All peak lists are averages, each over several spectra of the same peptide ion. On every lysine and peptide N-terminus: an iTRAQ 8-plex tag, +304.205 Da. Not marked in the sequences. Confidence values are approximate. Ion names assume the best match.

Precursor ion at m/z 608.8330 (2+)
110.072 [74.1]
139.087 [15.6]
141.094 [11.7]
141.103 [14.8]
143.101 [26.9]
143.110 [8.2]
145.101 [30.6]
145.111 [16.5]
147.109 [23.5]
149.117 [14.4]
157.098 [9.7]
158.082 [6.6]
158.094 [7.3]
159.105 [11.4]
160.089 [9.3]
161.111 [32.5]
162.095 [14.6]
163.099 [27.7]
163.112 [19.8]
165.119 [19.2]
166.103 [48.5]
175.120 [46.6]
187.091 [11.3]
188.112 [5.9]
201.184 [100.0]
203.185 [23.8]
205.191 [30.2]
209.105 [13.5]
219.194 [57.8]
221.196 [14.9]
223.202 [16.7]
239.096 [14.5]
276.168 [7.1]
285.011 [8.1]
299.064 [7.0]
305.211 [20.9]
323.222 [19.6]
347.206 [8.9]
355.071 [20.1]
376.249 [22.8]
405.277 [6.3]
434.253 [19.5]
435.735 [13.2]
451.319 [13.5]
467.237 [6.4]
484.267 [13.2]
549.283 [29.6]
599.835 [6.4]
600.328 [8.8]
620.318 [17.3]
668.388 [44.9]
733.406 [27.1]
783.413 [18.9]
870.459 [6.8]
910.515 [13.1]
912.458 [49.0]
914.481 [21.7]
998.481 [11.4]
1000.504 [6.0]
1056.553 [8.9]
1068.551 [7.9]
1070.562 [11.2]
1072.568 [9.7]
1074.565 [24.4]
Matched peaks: 175.120 -> y_1, 276.168 -> y_2, 347.206 -> y_3, 484.267 -> y_4, 668.388 -> y_6, 783.413 -> y_7, 434.253 -> b_1, 549.283 -> b_2, 620.318 -> b_3, 733.406 -> b_4, 870.459 -> b_5, 435.735 -> b_5^2+, 158.094 -> y_1-NH3, 467.237 -> y_4-NH3, 599.835 -> prec-H2O^2+, 600.328 -> prec-NH3^2+, 110.072 -> imm H, 305.211 -> intact tag
Assignment: EDALHATR
Confidence in the match: 99%
Modified residues: only the fixed ones; Elemental formula: C44[13C]7H85N16[15N]O17; Intensity explained: 29%; Cleavages seen: 7 of 7; From protein: Chaperonin GroEL (groEL, P0A6F5); Protein positions: 397-404; Taxon: Escherichia coli; Residues the ladder does not order: none

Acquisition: Biological source: Escherichia coli. Fragmentation by HCD.